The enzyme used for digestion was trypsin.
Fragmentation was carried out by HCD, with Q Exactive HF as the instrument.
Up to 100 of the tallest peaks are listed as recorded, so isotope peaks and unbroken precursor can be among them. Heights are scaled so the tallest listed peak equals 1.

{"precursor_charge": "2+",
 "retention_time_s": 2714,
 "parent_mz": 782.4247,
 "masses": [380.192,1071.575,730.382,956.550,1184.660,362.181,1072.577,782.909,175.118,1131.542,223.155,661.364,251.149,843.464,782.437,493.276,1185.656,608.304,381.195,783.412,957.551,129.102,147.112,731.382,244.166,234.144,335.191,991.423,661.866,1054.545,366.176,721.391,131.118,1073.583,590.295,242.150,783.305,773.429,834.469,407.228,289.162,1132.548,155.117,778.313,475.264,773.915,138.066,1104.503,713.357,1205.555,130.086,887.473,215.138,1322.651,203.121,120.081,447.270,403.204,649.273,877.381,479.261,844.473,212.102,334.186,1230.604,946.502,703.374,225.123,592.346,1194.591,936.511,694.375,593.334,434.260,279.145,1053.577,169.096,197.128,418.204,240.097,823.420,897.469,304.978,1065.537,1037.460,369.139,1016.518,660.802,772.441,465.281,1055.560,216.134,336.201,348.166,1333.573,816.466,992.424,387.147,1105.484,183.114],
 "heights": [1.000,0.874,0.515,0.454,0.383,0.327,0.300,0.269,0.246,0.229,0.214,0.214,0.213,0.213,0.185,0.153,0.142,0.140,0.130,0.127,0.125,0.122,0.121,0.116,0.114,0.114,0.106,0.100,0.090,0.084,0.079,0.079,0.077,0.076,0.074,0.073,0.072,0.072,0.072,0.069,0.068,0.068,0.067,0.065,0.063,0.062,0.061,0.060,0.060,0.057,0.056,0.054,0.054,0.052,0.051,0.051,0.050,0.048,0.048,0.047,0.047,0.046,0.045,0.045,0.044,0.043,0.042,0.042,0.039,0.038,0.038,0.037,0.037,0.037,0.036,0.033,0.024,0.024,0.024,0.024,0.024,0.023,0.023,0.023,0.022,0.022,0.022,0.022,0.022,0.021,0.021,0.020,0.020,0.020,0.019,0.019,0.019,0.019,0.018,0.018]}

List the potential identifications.
- ELHIN(deam)LIPSKQDR: 99%

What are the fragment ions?
380.192 (b3); 1071.575 (y9); 730.382 (y6); 956.550 (y8); 1184.660 (y10); 362.181 (b3-H2O); 1072.577 (y9 isotope); 175.118 (y1); 223.155 (int LH-CO); 661.364 (y11(2+)); 251.149 (int LH); 843.464 (y7); 493.276 (b4); 1185.656 (y10 isotope); 608.304 (b5); 381.195 (b3 isotope); 957.551 (y8 isotope); 731.382 (y6 isotope); 661.866 (y11(2+) isotope); 1054.545 (y9-NH3); 366.176 (int HIN(deam)); 721.391 (b6); 1073.583 (y9 2nd isotope); 590.295 (b5-H2O); 834.469 (b7); 475.264 (b4-H2O); 773.915 (p-NH3(2+)); 713.357 (y6-NH3); 215.138 (a2); 479.261 (int LHIN(deam)); 844.473 (y7 isotope); 703.374 (b6-H2O); 225.123 (b2-H2O); 418.204 (y3); 465.281 (a4); 216.134 (int SK); 816.466 (b7-H2O)

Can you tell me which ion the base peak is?
You are looking at b3 at m/z 380.192, which corresponds to the first 3 residues (ELH), charge 1+.

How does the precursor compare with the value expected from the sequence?
Compared with the calculated m/z (782.4281), the error amounts to -4.4 ppm.

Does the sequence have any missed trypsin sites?
The enzyme failed to cut after K10, giving a count of 1.